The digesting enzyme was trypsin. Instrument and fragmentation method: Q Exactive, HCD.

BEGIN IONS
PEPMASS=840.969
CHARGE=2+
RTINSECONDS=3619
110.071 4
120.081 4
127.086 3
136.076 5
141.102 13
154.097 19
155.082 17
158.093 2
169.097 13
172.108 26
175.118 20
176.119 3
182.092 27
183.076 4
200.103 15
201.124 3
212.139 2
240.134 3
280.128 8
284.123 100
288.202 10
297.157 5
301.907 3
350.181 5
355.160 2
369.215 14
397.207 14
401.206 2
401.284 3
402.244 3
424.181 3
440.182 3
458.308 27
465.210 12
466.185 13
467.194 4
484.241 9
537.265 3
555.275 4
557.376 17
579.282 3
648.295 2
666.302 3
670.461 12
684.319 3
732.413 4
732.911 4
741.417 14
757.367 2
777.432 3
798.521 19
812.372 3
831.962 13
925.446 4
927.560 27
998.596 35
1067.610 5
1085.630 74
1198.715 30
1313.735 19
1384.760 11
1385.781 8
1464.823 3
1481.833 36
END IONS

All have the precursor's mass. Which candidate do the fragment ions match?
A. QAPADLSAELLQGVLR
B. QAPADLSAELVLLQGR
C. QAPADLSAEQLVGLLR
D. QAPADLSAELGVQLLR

The answer is QAPADLSAEQLVGLLR, option C.

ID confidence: almost certain, 99%
Peak assignments:
175.118 → y1 +R
288.202 → y2 +L
401.284 → y3 +L
458.308 → y4 +G
557.376 → y5 +V
670.461 → y6 +L
798.521 → y7 +Q
927.560 → y8 +E
998.596 → y9 +A
1085.630 → y10 +S
1198.715 → y11 +L
1313.735 → y12 +D
1481.833 → y14 +PA
741.417 → y14(2+)
200.103 → b2 +QA
297.157 → b3 +P
158.093 → y1-17
1067.610 → y10-18
732.413 → y14-18(2+)
732.911 → y14-17(2+)
182.092 → b2-18
183.076 → b2-17
280.128 → b3-17
350.181 → b4-18
465.210 → b5-18
579.282 → b6-17
666.302 → b7-17
172.108 → a2
831.962 → prec-18(2+)
141.102 → int. AP-28
169.097 → int. AP
201.124 → int. LS
240.134 → int. APA
284.123 → int. PAD
355.160 → int. APAD
397.207 → int. PADL
484.241 → int. PADLS
555.275 → int. PADLSA